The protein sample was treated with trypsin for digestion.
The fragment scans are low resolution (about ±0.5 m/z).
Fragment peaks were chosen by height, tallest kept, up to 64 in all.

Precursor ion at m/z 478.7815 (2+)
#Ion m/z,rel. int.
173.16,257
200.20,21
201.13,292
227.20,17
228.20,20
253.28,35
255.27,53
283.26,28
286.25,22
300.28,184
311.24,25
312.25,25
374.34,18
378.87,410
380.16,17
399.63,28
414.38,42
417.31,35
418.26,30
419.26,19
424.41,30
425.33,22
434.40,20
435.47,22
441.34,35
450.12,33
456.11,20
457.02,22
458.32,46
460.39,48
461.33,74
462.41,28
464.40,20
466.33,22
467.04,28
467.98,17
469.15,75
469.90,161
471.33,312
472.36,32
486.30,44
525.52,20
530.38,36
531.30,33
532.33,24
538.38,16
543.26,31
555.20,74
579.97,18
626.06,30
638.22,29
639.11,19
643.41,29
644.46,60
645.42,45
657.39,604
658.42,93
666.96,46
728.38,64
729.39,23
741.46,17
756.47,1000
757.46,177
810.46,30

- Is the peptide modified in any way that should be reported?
  No, none to report.

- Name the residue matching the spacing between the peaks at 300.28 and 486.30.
  gap=186.02; residue=tryptophan (W); residue mass=186.08

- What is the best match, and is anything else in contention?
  {"SIVWGPGLK": 0.99}

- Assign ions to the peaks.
  756.47 y7, 657.39 y6, 378.87 y7++, 471.33 y5, 201.13 b2, 173.16 a2, 300.28 b3, 757.46 y7 13C, 469.90 precursor-H2O++, 658.42 y6 13C, 458.32 a4, 486.30 b4, 414.38 y4, 472.36 y5 13C, 543.26 b5, 810.46 b8

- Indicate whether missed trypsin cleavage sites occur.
  None were missed.